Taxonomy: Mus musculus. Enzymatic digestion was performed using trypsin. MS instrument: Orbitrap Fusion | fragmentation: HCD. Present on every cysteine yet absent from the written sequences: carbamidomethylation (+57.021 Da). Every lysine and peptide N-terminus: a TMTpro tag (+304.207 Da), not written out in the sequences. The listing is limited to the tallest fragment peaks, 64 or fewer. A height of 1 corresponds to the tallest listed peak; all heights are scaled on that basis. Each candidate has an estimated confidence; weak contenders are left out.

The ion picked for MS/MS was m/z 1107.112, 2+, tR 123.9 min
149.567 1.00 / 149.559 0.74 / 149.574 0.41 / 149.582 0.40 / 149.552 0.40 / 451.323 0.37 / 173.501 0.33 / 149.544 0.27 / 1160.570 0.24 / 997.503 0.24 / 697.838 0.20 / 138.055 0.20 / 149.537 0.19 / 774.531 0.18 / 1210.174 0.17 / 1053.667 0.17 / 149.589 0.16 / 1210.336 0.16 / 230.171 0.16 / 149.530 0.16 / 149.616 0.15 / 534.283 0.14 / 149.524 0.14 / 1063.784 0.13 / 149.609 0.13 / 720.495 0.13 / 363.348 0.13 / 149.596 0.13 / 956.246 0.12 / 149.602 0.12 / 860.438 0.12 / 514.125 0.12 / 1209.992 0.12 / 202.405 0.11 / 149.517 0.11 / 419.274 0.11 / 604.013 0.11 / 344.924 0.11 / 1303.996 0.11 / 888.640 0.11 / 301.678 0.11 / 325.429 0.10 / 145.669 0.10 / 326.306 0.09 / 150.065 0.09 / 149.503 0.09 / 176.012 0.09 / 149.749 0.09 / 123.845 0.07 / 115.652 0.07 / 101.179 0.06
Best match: DNPQTHYYAVAVVK (prob. 99%)
Modifications: only the fixed ones
Formula: C89[13C]14H159N21[15N]4O28
Calculated monoisotopic mass: 2212.2137 Da
Matched intensity: 17%
Protein's organism: Bos taurus
Precursor neutral mass: 2212.209 Da
Assigned peaks: y1 +K 451.323, y4 +AVV 720.495, y7 +YAV 1053.667, b2 +DN 534.283, b5 +PQT 860.438, b6 +H 997.503, b7 +Y 1160.570, b9^2 +YA 697.838